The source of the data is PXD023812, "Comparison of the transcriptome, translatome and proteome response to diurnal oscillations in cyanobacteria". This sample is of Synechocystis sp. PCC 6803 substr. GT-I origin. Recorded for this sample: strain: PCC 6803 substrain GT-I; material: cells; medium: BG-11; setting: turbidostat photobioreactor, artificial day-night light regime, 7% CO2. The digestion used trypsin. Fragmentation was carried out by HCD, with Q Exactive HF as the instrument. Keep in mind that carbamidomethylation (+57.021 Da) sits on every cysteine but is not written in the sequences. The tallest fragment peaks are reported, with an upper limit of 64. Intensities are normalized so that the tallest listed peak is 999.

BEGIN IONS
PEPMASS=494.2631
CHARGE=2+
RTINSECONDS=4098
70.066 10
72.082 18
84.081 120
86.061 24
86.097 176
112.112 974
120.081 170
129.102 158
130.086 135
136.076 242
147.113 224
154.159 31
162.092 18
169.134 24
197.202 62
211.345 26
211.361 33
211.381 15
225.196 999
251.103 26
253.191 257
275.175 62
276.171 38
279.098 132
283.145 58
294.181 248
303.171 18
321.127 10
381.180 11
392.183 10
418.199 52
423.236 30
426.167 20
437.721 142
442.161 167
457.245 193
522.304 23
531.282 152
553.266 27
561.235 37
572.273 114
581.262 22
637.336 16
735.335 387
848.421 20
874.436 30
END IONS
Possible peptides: {"[Delta:H(2)C(2)]-LLYDYFK": "high, 85%"}
Mods: an acetaldehyde adduct on the N-terminus | Calculated monoisotopic mass: 986.5113 Da | Explained intensity: 86% | Bonds covered: 6 of 6 | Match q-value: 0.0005 | Species: Synechocystis sp.
Peak identities:
immonium K-NH3: 84.08
immonium L/I: 86.10
a1: 112.11
immonium F: 120.08
y1-H2O: 129.10
y1-NH3: 130.09
immonium Y: 136.08
y1: 147.11
a2: 225.20
int YD-CO: 251.10
b2: 253.19
y2-H2O: 276.17
int YD: 279.10
y2: 294.18
int LYD: 392.18
int DYF: 426.17
int YDY: 442.16
y3: 457.25
b4: 531.28
y4: 572.27
y5: 735.34
y6: 848.42